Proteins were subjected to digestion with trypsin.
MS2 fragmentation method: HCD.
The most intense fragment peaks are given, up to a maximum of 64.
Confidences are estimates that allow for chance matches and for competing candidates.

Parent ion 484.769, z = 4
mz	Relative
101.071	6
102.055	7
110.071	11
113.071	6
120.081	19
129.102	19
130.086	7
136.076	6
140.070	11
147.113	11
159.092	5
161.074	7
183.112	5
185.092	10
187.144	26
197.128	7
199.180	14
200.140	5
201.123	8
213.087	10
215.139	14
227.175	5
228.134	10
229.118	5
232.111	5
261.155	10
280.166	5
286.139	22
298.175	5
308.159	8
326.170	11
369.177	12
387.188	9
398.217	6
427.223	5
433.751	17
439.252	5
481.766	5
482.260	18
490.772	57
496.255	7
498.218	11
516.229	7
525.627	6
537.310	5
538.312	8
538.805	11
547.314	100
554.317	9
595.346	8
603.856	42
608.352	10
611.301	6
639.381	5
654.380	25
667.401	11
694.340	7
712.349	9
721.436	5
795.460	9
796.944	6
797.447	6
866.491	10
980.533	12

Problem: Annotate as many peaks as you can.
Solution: 147.11 = y1 +K | 261.16 = y3 +GG | 398.22 = y4 +H | 554.32 = y5 +R | 667.40 = y6 +L | 795.46 = y7 +Q | 866.49 = y8 +A | 433.75 = y8^2+ | 980.53 = y9 +N | 490.77 = y9^2+ | 547.31 = y10^2+ +L | 603.86 = y11^2+ +I | 654.38 = y12^2+ +T | 796.94 = y15^2+ +GDL | 516.23 = b5 | 129.10 = y1-H2O | 130.09 = y1-NH3 | 482.26 = y9-NH3^2+ | 538.81 = y10-NH3^2+ | 595.35 = y11-NH3^2+ | 213.09 = b2-H2O | 326.17 = b3-H2O | 498.22 = b5-H2O | 611.30 = b6-H2O | 712.35 = b7-H2O | 102.06 = a1 | 187.14 = internal TI-CO | 197.13 = internal TI-H2O | 199.18 = internal IL-CO | 200.14 = internal LN-CO | 201.12 = internal DL-CO | 215.14 = internal TI | 227.18 = internal IL | 228.13 = internal LN | 229.12 = internal DL | 286.14 = internal IGD | 387.19 = internal TIGD | 101.07 = imm Q | 110.07 = imm H | 797.45 = y15^2+ iso1

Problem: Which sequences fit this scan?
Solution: ETIGDLTILNAQLRHGGK
Estimated confidence: very high
Other contenders: n/a